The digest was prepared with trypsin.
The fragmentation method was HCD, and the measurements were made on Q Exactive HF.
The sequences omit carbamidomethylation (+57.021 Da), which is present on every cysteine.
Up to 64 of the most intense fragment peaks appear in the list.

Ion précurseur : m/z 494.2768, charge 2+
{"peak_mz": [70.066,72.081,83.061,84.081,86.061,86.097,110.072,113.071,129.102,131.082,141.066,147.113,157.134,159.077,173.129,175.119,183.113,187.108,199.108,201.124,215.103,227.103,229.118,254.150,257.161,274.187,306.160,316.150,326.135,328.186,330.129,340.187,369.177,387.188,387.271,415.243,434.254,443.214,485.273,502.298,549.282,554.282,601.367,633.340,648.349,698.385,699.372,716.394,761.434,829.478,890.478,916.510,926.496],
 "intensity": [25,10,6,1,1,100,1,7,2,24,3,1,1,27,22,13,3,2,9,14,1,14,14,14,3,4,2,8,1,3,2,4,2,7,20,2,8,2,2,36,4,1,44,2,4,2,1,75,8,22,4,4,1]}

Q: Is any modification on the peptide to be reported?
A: No, nothing to report.

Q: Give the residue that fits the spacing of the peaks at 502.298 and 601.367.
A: The distance between the peaks is 99.069, which fits the residue mass of valine (V), 99.068.

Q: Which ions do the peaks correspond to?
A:
* 175.119 = y1 +R
* 274.187 = y2 +V
* 387.271 = y3 +L
* 502.298 = y4 +D
* 601.367 = y5 +V
* 716.394 = y6 +D
* 829.478 = y7 +L
* 415.243 = y7(2+)
* 916.510 = y8 +S
* 159.077 = b2 +AS
* 387.188 = b4 +LD
* 257.161 = y2-NH3
* 698.385 = y6-H2O
* 699.372 = y6-NH3
* 141.066 = b2-H2O
* 254.150 = b3-H2O
* 369.177 = b4-H2O
* 131.082 = a2
* 485.273 = prec-H2O(2+)
* 173.129 = int SL-CO
* 183.113 = int SL-H2O
* 187.108 = int DV-CO
* 201.124 = int SL
* 215.103 = int DV
* 229.118 = int LD
* 316.150 = int SLD
* 328.186 = int LDV
* 330.129 = int DVD
* 443.214 = int LDVD
* 72.081 = immonium V
* 86.097 = immonium L/I

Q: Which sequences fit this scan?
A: ASLDVDLVR, probability 0.99